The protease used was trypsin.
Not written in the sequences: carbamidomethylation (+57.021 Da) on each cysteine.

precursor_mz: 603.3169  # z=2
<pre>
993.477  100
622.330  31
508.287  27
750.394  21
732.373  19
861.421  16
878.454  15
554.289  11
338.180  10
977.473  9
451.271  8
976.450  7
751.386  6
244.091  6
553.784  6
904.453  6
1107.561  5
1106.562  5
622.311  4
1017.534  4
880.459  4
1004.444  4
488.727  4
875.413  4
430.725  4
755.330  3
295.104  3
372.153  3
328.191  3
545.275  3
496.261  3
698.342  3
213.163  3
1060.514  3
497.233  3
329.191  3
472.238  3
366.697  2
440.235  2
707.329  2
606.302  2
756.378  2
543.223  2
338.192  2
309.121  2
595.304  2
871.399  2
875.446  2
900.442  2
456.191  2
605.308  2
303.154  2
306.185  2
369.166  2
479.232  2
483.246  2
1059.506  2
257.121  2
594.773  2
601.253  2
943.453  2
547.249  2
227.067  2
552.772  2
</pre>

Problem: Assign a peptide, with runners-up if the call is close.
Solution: VIDQQNGLYR
Est. probability: 0.99
Also possible: none found

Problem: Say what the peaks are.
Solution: y(2) 338.180, y(3) 451.271, y(4) 508.287, y(5) 622.330, y(6) 750.394, y(7) 878.454, y(8) 993.477, y(8)++ 497.233, y(9) 1106.562, y(9)++ 553.784, b(2) 213.163, b(3) 328.191, b(6) 698.342, y(5)-NH3 605.308, y(5)-NH3++ 303.154, y(7)-NH3 861.421, y(8)-NH3 976.450, y(8)-NH3++ 488.727, y(9)-NH3++ 545.275, int(DQ) 244.091, int(DQQ) 372.153, y(9) M+1 1107.561

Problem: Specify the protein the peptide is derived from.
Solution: Replication protein A 70 kDa DNA-binding subunit (RPA1, P27694), residues 490 to 499.

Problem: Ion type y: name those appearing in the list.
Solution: y2, y3, y4, y5, y6, y7, y8 and y9.

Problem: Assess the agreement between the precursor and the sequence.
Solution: Since the calculated m/z is 603.3173, the error works out to -0.7 ppm.